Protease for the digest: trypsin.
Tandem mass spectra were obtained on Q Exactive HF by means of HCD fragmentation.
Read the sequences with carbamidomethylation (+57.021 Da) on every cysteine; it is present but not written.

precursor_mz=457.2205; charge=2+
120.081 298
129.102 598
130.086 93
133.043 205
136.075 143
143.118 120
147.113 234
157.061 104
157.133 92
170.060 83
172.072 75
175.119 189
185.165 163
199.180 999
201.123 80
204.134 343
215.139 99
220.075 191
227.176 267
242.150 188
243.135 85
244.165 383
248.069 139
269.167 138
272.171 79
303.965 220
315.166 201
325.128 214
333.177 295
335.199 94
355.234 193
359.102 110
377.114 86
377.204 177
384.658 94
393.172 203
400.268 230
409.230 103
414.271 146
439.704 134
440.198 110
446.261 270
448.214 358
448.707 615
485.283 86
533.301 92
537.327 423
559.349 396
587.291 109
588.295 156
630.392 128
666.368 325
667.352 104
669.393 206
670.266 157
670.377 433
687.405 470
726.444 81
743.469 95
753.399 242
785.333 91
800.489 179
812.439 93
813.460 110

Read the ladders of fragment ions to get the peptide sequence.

Precursor m/z 457.2205, charge 2+, neutral mass 912.426 Da.

y ladder as read from the C-terminus, with water plus a proton (19.018) as the base:
y1 147.113: +128.095 = K
y2 244.165: +97.052 = P
y3 400.268: +156.103 = R
y4 537.327: +137.059 = H
y5 666.368: +129.041 = E
y6 753.399: +87.031 = S
Subtracting the last y ion from MH+: 160.03 = C(+57.02)

Beginning at a proton (1.007), read the b ions from the N-terminus:
b2 248.069: +247.062 = possibly C(+57.02) + S
b3 377.114: +129.045 = E
b5 670.266: +293.152 = possibly H + R
MH+ - H2O - last b ion: 225.16 = possibly K + P

The matching sequence is CSEHRPK, which has a calculated mass of 912.424 Da.

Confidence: secure, 99%
Peak identities: 129.10 y1-H2O, 130.09 y1-NH3, 133.04 a1, 147.11 y1, 220.08 a2, 244.17 y2, 248.07 b2, 269.17 y4++, 359.10 b3-H2O, 377.11 b3, 377.20 y6++, 400.27 y3, 448.21 p-H2O++, 448.71 p-NH3++, 537.33 y4, 666.37 y5, 670.27 b5, 753.40 y6